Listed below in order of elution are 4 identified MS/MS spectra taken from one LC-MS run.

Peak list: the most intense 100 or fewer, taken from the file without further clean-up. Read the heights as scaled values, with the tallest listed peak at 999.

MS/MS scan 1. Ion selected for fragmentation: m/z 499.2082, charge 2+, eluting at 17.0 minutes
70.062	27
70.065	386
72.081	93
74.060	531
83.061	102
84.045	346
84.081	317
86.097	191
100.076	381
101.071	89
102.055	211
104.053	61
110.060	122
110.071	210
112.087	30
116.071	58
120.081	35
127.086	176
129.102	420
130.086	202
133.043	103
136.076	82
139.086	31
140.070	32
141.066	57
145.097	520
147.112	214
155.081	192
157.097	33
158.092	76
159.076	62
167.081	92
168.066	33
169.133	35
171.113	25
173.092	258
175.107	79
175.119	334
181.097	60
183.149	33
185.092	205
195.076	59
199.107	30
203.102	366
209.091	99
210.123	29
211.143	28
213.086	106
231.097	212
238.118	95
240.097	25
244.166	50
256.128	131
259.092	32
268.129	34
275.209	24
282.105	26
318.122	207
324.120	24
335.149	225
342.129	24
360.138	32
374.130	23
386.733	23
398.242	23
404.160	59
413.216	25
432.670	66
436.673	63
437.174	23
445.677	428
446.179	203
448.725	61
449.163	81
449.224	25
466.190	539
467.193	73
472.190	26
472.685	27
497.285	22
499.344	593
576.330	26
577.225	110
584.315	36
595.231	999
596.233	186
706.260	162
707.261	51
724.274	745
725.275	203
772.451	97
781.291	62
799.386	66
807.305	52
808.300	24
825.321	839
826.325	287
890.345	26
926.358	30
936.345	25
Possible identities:
1. ATTEEMC[Carbamidomethyl]R (confidence 0.99)
Modifications: carbamidomethylation on C7; Error: +1.4 ppm; Matched intensity: 59%; Measured neutral mass: 996.402 Da
Peak labels: 74.060 Imm-T; 84.045 Imm-E-18; 102.055 Imm-E; 104.053 Imm-M; 112.087 Imm-R-17; 133.043 Imm-C(cam); 145.097 a2; 155.081 b2-18; 158.092 y1-17; 173.092 b2; 175.107 TT-28 internal; 175.119 y1; 185.092 TT-18 internal; 203.102 TT internal; 213.086 TE-18 internal; 231.097 TE internal; 256.128 b3-18; 259.092 EE internal; 318.122 y2-17; 335.149 y2; 342.129 TEE-18 internal; 360.138 TEE internal; 404.160 y6-18(2+); 449.163 y3-17; 466.190 y3; 467.193 y3 M+1; 577.225 y4-18; 595.231 y4; 596.233 y4 M+1; 706.260 y5-18; 707.261 y5-18 M+1; 724.274 y5; 725.275 y5 M+1; 807.305 y6-18; 825.321 y6; 826.325 y6 M+1

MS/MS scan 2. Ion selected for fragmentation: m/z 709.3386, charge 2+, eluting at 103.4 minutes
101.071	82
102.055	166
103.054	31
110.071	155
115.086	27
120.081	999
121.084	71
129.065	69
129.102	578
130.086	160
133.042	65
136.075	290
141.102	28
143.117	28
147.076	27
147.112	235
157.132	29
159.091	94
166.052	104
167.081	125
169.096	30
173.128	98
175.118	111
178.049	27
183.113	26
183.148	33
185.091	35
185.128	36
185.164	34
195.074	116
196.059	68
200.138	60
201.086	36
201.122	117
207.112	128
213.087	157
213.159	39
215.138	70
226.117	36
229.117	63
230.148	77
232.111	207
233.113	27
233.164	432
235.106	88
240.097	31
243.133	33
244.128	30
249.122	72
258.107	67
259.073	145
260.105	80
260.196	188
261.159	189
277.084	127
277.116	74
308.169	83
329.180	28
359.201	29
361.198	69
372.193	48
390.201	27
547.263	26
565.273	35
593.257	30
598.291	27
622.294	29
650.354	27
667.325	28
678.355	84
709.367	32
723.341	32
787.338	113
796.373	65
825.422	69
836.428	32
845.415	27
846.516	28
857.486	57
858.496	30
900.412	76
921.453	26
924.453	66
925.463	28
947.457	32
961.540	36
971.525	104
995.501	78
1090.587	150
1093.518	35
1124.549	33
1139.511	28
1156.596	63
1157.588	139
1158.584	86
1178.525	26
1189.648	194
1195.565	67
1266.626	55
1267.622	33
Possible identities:
1. FLEQLGHLGQEM[Oxidation] (confidence 0.95)
Modifications: oxidation on M12; Error: -5.7 ppm; Matched intensity: 32%; From protein: SCFD1 (MEDL_16854, A0A8S3R009); Measured neutral mass: 1416.663 Da
Peak labels: 101.071 Imm-Q; 102.055 Imm-E; 110.071 Imm-H; 120.081 Imm-F; 121.084 Imm-F M+1; 166.052 y1; 233.164 a2; 261.159 b2; 277.084 y2-18; 308.169 LGH internal; 372.193 b3-18; 390.201 b3; 593.257 y5; 723.341 y7-64; 787.338 y7; 825.422 b7; 836.428 y8-64; 1093.518 y10-64; 1139.511 y10-18

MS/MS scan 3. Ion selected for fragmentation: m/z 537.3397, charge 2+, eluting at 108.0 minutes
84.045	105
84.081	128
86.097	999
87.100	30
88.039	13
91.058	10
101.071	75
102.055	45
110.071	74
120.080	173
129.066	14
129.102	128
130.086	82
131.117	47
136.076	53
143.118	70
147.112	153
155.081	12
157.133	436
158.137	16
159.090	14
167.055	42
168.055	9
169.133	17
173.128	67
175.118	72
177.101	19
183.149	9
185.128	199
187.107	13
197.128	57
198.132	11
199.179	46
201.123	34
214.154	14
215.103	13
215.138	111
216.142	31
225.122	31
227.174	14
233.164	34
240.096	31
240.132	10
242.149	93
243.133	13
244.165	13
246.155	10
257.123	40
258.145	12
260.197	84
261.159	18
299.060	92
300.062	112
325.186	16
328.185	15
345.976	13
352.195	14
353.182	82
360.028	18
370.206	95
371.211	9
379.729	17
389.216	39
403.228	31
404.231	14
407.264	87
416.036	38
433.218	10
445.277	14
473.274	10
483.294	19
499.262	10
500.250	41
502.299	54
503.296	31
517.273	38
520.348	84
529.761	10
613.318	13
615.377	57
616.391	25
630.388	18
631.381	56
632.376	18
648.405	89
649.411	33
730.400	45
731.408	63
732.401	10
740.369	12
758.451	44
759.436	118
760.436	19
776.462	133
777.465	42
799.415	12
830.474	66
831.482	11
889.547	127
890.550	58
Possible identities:
1. ALLQQLFLK (confidence 0.99)
Modifications: none; Error: +0.4 ppm; Matched intensity: 67%; Measured neutral mass: 1072.665 Da
Peak labels: 84.045 Imm-Q-17; 84.081 Imm-K-17; 86.097 Imm-L/I; 87.100 Imm-L/I M+1; 101.071 Imm-Q; 120.080 Imm-F; 129.102 y1-18; 130.086 y1-17; 147.112 y1; 157.133 a2; 158.137 a2 M+1; 185.128 b2; 199.179 LL-28 internal; 214.154 LQ-28 internal; 227.174 LL internal; 233.164 LF-28 internal; 242.149 LQ internal; 257.123 QQ internal; 260.197 y2; 261.159 LF internal; 370.206 LQQ internal; 371.211 LQQ internal M+1; 389.216 QLF internal; 407.264 y3; 445.277 y7(2+); 483.294 LLQQ internal; 502.299 QLFL internal; 517.273 QQLF internal; 520.348 y4; 631.381 y5-17; 648.405 y5; 649.411 y5 M+1; 759.436 y6-17; 760.436 y6-17 M+1; 776.462 y6; 777.465 y6 M+1; 889.547 y7; 890.550 y7 M+1

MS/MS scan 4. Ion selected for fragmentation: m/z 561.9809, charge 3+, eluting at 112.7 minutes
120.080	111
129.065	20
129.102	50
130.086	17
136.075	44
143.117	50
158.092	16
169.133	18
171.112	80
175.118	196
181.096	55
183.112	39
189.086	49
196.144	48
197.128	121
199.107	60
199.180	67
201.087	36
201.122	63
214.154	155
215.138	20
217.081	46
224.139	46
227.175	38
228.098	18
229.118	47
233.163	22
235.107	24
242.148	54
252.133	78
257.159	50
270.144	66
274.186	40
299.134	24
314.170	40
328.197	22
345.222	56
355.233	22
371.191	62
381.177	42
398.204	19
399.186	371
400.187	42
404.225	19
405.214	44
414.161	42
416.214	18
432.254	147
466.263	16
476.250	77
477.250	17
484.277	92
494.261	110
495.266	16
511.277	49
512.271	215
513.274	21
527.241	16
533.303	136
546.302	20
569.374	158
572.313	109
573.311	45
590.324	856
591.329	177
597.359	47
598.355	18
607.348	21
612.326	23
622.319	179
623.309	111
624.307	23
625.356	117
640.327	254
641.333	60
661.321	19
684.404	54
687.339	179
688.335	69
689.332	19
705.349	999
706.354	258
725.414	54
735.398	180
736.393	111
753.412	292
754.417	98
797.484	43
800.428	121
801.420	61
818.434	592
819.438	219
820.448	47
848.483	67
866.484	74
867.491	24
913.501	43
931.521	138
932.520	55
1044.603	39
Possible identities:
1. QLPTAELLLDGTSAVR (confidence 0.99)
Modifications: none; Error: +0.3 ppm; Matched intensity: 78%; Measured neutral mass: 1682.921 Da
Peak labels: 143.117 AV-28 internal; 158.092 y1-17; 171.112 AV internal; 175.118 y1; 181.096 PT-18 internal; 189.086 TS internal; 199.107 PT internal; 199.180 LL-28 internal; 201.087 AE internal; 201.122 LD-28 internal; 214.154 a2; 224.139 b2-18; 227.175 LL internal; 229.118 LD internal; 242.148 b2; 252.133 PTA-18 internal; 257.159 y2-17; 270.144 PTA internal; 274.186 y2; 314.170 AEL internal; 328.197 y3-17; 345.222 y3; 399.186 PTAE internal; 400.187 PTAE internal M+1; 432.254 y4; 466.263 y9(2+); 494.261 b5-17; 495.266 b5-17 M+1; 512.271 PTAEL internal; 513.274 PTAEL internal M+1; 533.303 y5; 572.313 y6-18; 573.311 y6-18 M+1; 590.324 y6; 591.329 y6 M+1; 622.319 b6-18; 625.356 PTAELL internal; 640.327 b6; 641.333 b6 M+1; 687.339 y7-18; 705.349 y7; 706.354 y7 M+1; 725.414 a7; 735.398 b7-18; 753.412 b7; 754.417 b7 M+1; 800.428 y8-18; 818.434 y8; 819.438 y8 M+1; 848.483 b8-18; 913.501 y9-18; 931.521 y9; 932.520 y9 M+1; 1044.603 y10

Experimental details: The sample is from Mytilus edulis. The sample: material: digestive gland mitochondria; extract: phosphoprotein enrichment; treatment: normoxic control. Digestion: trypsin. Recorded on Q Exactive.